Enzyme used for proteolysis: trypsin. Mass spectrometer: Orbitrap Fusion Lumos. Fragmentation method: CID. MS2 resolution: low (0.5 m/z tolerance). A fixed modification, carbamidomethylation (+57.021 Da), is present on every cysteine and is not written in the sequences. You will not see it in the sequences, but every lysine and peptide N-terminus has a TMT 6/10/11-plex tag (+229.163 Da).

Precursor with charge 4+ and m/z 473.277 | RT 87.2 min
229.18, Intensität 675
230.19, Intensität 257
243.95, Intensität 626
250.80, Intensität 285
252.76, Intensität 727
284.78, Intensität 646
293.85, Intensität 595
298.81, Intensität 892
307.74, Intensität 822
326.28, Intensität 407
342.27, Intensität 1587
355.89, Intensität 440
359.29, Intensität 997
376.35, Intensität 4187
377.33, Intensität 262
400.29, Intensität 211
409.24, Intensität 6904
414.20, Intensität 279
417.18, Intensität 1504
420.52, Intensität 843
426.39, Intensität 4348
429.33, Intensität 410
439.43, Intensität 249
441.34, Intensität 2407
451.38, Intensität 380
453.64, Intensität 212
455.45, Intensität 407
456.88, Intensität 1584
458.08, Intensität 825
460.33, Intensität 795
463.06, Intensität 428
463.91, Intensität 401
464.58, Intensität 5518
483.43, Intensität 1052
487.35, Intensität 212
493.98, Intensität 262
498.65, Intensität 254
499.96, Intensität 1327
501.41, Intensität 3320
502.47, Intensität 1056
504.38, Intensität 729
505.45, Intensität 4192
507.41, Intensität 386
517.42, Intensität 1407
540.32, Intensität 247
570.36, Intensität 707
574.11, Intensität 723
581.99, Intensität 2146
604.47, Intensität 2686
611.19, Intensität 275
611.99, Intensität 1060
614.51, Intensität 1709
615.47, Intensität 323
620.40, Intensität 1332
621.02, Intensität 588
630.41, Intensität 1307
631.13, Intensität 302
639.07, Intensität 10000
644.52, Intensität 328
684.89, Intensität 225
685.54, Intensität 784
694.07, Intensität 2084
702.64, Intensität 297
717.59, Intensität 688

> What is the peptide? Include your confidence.
LGTINERPEFQK
Posterior probability: 99%

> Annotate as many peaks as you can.
y1 (376.35); y2 (504.38); y6(2+) (517.42); y7(2+) (581.99); y8(2+) (639.07); y8(3+) (426.39); b2 (400.29); b3 (501.41); b4 (614.51); b9(2+) (620.40); b10(2+) (694.07); y1-NH3 (359.29); b3-H2O (483.43); b6-H2O(2+) or y8-H2O(3+) (420.52); y1 13C (377.33); b3 13C (502.47); b4 13C (615.47)

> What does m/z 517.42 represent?
Assignment for m/z 517.42: y6(2+), i.e. the last 6 residues (RPEFQK), charge 2+.

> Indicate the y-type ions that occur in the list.
y1, y2, y6, y7 and y8.